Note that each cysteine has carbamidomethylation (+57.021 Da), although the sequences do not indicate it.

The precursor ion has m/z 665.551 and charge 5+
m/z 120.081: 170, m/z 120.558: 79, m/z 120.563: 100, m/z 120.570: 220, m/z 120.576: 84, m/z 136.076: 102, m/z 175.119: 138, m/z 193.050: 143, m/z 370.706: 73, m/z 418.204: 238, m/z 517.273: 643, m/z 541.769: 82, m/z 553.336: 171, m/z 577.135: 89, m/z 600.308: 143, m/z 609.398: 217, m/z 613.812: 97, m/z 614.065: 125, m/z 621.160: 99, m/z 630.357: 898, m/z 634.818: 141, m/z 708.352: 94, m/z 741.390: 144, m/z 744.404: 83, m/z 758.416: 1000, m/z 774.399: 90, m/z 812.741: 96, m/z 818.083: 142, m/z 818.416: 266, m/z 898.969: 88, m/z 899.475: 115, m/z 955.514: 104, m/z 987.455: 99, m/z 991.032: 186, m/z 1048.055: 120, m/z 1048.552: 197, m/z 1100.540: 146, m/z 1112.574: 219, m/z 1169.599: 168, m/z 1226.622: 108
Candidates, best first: unassigned
Observed mass: 3322.719 Da

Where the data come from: Sample: Caenorhabditis elegans. Sample details: treatment: BS3 cross-linking; dose: 0.5 mM BS3; extract: in-gel trypsin digest of cross-linked bands. Proteins were subjected to digestion with trypsin. Instrument | Orbitrap Ascend.